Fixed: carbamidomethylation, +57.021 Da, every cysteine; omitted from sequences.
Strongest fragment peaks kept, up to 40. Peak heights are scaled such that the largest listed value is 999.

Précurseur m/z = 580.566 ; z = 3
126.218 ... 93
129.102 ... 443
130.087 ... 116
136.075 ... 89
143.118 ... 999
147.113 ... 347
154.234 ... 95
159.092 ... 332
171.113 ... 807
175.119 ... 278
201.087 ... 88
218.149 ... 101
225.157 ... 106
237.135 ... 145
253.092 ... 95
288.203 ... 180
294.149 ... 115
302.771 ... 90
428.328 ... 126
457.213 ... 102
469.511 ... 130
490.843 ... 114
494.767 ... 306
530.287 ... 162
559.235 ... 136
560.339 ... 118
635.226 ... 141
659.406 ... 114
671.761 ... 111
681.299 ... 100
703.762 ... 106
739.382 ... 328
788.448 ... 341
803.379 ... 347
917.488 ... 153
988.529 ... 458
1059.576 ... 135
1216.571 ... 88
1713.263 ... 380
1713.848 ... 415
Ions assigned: y1 +K at 147.113, y2 +M[Oxidation] at 294.149, y3 +Y at 457.213, y5 +SH at 681.299, y11+++ at 490.843, b2 +GL at 171.113, y1-H2O at 129.102, y1-NH3 at 130.087, a2 at 143.118, precursor-CH4SO+++ at 559.235, immonium Y at 136.075
Rank 1: GLVHDDM[Oxidation]DCSHYM[Oxidation]K, 90%
Molecular formula: C70H106N20O26S3; Theoretical neutral mass: 1738.6749 Da; Bond coverage: 6 of 13; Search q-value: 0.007; From protein: Methionine aminopeptidase 2 (und, O61540); Residues: 342-355; Taxon: Drosophila melanogaster; Residues whose order the peaks leave open: G1-L2, H4-C9, S10-H11
Looks chimeric with: VAAEEVDAVKK [z=2] - y5 at 560.339, y6 at 659.406, y7 at 788.448, y8 at 917.488, y9 at 988.529

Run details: Biological source: Drosophila melanogaster. Conditions of this sample: material: flight muscle. Digestion enzyme: trypsin. Instrument = Q Exactive HF; fragmentation = HCD.